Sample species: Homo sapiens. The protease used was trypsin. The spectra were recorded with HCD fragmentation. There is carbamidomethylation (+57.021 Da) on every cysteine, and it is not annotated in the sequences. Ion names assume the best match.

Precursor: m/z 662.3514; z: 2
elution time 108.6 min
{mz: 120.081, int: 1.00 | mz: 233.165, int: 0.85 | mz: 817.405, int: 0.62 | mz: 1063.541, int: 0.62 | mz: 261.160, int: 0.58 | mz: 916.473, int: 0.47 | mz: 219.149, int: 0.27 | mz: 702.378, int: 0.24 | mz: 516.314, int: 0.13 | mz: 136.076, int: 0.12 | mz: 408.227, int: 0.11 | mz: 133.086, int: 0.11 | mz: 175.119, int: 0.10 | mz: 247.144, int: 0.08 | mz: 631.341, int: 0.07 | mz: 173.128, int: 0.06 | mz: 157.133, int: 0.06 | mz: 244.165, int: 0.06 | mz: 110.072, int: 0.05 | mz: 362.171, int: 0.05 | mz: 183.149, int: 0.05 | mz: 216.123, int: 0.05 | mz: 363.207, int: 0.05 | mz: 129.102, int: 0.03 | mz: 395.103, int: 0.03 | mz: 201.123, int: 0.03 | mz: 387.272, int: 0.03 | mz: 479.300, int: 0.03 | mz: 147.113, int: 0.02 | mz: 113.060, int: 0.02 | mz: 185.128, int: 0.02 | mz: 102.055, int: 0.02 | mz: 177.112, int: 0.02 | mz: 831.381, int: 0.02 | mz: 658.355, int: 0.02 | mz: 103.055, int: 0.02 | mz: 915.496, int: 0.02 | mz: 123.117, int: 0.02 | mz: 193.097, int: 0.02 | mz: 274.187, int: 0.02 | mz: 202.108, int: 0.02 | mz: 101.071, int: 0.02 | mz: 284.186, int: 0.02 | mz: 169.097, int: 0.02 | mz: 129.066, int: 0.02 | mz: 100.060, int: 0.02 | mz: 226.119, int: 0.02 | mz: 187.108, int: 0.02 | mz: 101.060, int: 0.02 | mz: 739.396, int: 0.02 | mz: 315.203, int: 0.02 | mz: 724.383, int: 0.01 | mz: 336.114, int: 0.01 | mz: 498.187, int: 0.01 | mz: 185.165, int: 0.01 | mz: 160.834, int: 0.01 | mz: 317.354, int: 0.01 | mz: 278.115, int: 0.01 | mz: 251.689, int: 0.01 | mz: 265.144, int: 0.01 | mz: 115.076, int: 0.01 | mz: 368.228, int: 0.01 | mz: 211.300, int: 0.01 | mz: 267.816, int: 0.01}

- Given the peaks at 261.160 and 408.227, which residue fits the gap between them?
  The gap amounts to 147.067; the matching residue is phenylalanine (F) at residue mass 147.068.

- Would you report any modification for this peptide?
  Yes. Modification(s): deamidation on Q8.

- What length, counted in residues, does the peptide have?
  Peptide length = 11 residues.

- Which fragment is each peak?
  175.119 = y1 +R, 274.187 = y2 +V, 387.272 = y3 +I, 516.314 = y4 +Q(deam), 631.341 = y5 +D, 702.378 = y6 +A, 817.405 = y7 +D, 916.473 = y8 +V, 1063.541 = y9 +F, 261.160 = b2 +FL, 408.227 = b3 +F, 233.165 = a2, 219.149 = int. FV-CO, 247.144 = int. FV, 362.171 = int. FVD, 120.081 = imm. F

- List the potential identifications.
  {"FLFVDADQ(deam)IVR": "very strong"}

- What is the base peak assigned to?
  It is imm. F at m/z 120.081: the immonium ion of phenylalanine.

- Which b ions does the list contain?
  b2 and b3.